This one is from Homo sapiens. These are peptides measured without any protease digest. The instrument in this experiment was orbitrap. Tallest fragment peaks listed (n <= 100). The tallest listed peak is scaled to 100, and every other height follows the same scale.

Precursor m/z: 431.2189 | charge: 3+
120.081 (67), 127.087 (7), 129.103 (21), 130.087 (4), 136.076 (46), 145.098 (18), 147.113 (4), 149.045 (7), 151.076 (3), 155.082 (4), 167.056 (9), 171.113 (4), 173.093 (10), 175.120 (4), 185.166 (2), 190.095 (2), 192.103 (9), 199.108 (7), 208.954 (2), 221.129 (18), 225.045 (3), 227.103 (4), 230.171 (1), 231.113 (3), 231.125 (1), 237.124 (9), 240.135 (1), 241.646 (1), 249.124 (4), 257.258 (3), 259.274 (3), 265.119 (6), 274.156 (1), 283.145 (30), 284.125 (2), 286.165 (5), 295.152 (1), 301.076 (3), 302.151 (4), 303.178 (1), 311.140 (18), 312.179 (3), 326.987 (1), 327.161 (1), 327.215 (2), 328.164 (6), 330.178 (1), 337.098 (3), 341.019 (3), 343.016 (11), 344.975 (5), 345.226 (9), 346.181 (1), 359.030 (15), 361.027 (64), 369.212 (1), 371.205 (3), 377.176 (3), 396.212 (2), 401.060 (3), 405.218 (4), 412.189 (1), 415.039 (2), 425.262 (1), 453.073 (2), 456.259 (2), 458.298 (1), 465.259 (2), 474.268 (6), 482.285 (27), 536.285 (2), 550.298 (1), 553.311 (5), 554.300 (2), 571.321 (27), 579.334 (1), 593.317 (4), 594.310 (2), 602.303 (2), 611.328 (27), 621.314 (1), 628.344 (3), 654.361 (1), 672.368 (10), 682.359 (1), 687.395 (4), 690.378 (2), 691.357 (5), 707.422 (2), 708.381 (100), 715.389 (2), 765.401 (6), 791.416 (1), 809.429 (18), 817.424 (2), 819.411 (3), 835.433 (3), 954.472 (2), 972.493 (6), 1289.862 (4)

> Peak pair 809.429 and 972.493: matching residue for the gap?
Observed difference: 163.064. Matching residue: tyrosine (Y). Residue mass: 163.063.

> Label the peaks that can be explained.
312.179 y2+ +RH | 425.262 y3+ +L | 482.285 y4+ +G | 241.646 y4++ | 611.328 y5+ +E | 708.381 y6+ +P | 809.429 y7+ +T | 405.218 y7++ | 972.493 y8+ +Y | 173.093 b2+ +AT | 295.152 y2-NH3+ | 465.259 y4-NH3+ | 593.317 y5-H2O+ | 691.357 y6-NH3+ | 346.181 y6-NH3++ | 791.416 y7-H2O+ | 396.212 y7-H2O++ | 155.082 b2-H2O+ | 302.151 b3-H2O+ | 145.098 a2+ | 171.113 GL internal | 199.108 TP internal | 221.129 TF-CO internal | 227.103 PE internal | 231.113 TF-H2O internal | 237.124 YT-CO internal | 249.124 TF internal | 265.119 YT internal | 283.145 FY-CO internal | 284.125 PEG internal | 311.140 FY internal | 327.215 GLR internal | 412.189 TFY internal | 456.259 EGLR internal | 553.311 PEGLR internal | 120.081 imm. F | 136.076 imm. Y

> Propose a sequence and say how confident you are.
1) ATFYTPEGLRH (99%)

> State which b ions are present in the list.
b2.